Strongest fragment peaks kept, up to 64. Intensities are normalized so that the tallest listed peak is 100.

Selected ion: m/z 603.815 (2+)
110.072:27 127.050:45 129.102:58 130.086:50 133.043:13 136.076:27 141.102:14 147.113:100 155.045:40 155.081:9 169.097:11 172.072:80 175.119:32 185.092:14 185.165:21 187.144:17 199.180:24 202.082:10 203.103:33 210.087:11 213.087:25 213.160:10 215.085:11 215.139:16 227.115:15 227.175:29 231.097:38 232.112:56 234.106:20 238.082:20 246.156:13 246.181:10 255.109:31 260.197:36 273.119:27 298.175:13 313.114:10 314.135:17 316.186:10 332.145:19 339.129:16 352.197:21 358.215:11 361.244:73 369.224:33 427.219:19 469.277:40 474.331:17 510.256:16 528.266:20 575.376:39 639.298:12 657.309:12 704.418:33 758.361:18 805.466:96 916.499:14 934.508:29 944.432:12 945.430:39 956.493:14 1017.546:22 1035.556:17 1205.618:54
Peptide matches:
- GNTETETITIK, probability 0.99
PTMs: none
Backbone bonds with an ion: 9 of 10
Stretches of unproven order: G1-N2
Peak identities:
y1 147.113
y7 805.466
b2 172.072
y3 361.244
y1-H2O 129.102
y1-NH3 130.086
b2-NH3 155.045
y5 575.376
int(TE) 231.097
y2 260.197
y6 704.418
int(TE-CO) 203.103
b3-H2O 255.109
y8 934.508
b3 273.119
int(TE-H2O) 213.087
y9-H2O 1017.546
int(TET) 332.145
y9 1035.556
int(TET-H2O) 314.135
int(TI-CO) 187.144
y4 474.331
int(TI) 215.139
y8-H2O 916.499
int(TIT-H2O) 298.175
int(TIT) 316.186

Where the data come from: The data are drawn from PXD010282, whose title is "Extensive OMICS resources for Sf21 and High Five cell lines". The study's record names Spodoptera frugiperda and Trichoplusia ni. Peptides were produced with trypsin as the protease. Note that fragments of known charge are reported as if singly charged.